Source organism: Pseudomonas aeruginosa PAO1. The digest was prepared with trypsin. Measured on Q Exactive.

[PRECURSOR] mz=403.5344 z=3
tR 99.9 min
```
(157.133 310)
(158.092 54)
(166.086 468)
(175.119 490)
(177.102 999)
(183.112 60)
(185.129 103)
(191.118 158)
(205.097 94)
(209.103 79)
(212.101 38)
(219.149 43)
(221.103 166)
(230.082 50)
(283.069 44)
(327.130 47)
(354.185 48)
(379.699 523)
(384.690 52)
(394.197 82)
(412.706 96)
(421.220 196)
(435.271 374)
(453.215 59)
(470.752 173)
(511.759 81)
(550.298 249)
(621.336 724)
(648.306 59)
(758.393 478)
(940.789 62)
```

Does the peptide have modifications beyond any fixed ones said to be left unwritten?
Reportable modification: yes; oxidation on M4.

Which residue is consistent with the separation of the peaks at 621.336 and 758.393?
Spacing 137.057 -> histidine (H), residue mass 137.059.

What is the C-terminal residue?
Arginine (R).

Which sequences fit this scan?
GFVM(+15.99)HADFLR (99%)

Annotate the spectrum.
175.12 = y1 +R | 435.27 = y3 +FL | 550.30 = y4 +D | 621.34 = y5 +A | 758.39 = y6 +H | 379.70 = y6 2+ | 453.22 = y7 2+ +M(+15.99) | 205.10 = b2 +GF | 158.09 = y1-NH3 | 421.22 = y7-CH4SO 2+ | 177.10 = a2 | 209.10 = internal HA

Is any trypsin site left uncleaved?
It has none.

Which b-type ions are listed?
b2.

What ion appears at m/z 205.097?
That peak, m/z 205.097, is b2: the first 2 residues (GF), charge 1+.